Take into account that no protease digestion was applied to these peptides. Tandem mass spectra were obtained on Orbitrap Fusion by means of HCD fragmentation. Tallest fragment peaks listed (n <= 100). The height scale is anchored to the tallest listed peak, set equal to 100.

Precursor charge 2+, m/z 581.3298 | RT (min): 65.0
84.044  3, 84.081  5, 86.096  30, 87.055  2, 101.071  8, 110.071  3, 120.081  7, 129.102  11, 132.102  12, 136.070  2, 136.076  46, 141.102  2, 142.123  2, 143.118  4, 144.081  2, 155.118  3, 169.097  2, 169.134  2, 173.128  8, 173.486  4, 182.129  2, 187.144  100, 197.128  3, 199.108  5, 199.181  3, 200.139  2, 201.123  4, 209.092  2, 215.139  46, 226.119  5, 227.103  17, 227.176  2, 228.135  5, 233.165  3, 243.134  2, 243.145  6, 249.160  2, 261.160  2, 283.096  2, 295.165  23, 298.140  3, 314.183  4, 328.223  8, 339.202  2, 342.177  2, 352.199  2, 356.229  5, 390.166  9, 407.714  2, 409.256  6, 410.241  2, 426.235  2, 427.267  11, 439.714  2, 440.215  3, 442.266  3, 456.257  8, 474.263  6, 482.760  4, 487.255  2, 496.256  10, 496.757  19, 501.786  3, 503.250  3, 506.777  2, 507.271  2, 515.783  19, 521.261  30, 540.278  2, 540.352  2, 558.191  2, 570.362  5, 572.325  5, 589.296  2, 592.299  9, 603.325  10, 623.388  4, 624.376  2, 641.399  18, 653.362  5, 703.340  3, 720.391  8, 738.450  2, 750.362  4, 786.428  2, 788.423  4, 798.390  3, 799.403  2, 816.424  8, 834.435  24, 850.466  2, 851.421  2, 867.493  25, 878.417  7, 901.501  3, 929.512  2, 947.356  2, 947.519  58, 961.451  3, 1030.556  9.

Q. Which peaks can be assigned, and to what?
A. y_1 at 132.102, y_2 at 295.165, y_4 at 521.261, y_5 at 592.299, y_6 at 720.391, y_7 at 834.435, y_8 at 947.519, y_8²⁺ at 474.263, b_2 at 215.139, b_3 at 328.223, b_4 at 442.266, b_5 at 570.362, b_6 at 641.399, b_7 at 738.450, b_8 at 867.493, b_9 at 1030.556, b_9²⁺ at 515.783, y_4-H2O at 503.250, y_7-H2O at 816.424, y_8-H2O at 929.512, b_2-H2O at 197.128, b_6-H2O at 623.388, b_6-NH3 at 624.376, b_8-NH3 at 850.466, b_9-H2O²⁺ at 506.777, b_9-NH3²⁺ at 507.271, a_2 at 187.144, precursor-H2O²⁺ at 572.325, int AP-CO at 141.102, int AP at 169.097, int PE-CO at 199.108, int LL-CO at 199.181, int KA at 200.139, int PE-H2O at 209.092, int PE at 227.103, int LL at 227.176, int LN at 228.135, int NK at 243.145, int APE at 298.140, int NKA at 314.183, int LNK at 356.229, int PEY at 390.166, int KAPE at 426.235, int LNKA at 427.267, imm(E-H2O) at 84.044, imm(K-NH3) at 84.081, imm(L/I) at 86.096, imm(N) at 87.055, imm(Y) at 136.076

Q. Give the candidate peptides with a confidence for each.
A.
1. TLLNKAPEYL 99%

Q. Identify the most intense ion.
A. Peak at m/z 187.144, assigned a_2: the first 2 residues (TL), charge 1+, minus CO.

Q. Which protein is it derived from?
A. Ras GTPase-activating protein-binding protein 2 (G3BP2, Q9UN86), residues 21 to 30.